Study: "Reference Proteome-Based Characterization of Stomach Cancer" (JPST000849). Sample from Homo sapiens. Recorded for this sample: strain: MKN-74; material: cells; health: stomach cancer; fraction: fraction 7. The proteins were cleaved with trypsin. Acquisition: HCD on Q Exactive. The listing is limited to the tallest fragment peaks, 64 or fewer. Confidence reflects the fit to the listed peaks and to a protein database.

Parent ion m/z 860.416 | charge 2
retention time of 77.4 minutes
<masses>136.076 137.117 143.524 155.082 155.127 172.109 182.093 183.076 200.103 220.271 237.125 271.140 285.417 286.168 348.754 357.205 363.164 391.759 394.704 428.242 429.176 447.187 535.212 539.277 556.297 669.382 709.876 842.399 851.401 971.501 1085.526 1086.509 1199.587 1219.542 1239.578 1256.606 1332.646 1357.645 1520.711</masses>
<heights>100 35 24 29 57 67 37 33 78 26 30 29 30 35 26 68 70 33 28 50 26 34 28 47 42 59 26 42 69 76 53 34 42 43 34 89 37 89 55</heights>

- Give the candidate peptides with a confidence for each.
  * QAYTGNNSSQIQAAMK[Label:13C(6)15N(2)] (prob. 99%)

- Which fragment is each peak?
  155.127 y1, 286.168 y2, 357.205 y3, 428.242 y4, 556.297 y5, 669.382 y6, 971.501 y9, 1085.526 y10, 1199.587 y11, 1256.606 y12, 1357.645 y13, 1520.711 y14, 200.103 b2, 363.164 b3, 137.117 y1-H2O, 539.277 y5-NH3, 1239.578 y12-NH3, 182.093 b2-H2O, 183.076 b2-NH3, 447.187 b4-NH3, 172.109 a2, 851.401 p-H2O²⁺, 271.140 int. QAA, 136.076 imm. Y

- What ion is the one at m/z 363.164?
  The ion at m/z 363.164 is b3, corresponding to the first 3 residues (QAY), charge 1+.